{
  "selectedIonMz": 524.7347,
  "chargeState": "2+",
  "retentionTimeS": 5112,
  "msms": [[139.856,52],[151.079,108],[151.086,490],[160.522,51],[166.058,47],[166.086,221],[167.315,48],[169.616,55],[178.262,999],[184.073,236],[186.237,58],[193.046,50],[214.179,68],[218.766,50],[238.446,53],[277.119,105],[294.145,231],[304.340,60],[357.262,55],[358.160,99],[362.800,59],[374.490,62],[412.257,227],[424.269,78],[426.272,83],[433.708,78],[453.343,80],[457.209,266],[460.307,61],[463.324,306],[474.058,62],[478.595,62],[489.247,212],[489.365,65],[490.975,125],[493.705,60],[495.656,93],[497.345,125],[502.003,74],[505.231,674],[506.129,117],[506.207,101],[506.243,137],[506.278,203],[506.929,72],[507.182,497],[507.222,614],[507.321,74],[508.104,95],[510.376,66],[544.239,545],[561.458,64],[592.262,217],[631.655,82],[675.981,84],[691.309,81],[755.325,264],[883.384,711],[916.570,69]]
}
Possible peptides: {"DELFSYQF": "secure"}
Modifications: none
Calculated mass: 1047.4549 Da
Error: -0.1 ppm
Backbone bonds with an ion: 5 of 7
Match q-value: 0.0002
Protein: Polyunsaturated fatty acid lipoxygenase ALOX12 (ALOX12, P18054)
Species: Homo sapiens
Fragment annotation: 883.384 -> b_7, 505.231 -> b_4, 544.239 -> y_4, 457.209 -> y_3, 755.325 -> b_6, 294.145 -> y_2, 166.086 -> y_1, 592.262 -> b_5, 277.119 -> y_2-NH3, 358.160 -> b_3, 691.309 -> y_5

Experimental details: The material is from Homo sapiens. The sample: material: brain tumor tissue; clinical group: medulloblastoma; extract: HLA class I immunoprecipitation (W6/32). No digest: the peptides were measured without adding a protease. The spectra come from Orbitrap Fusion Lumos, and fragmentation was by CID.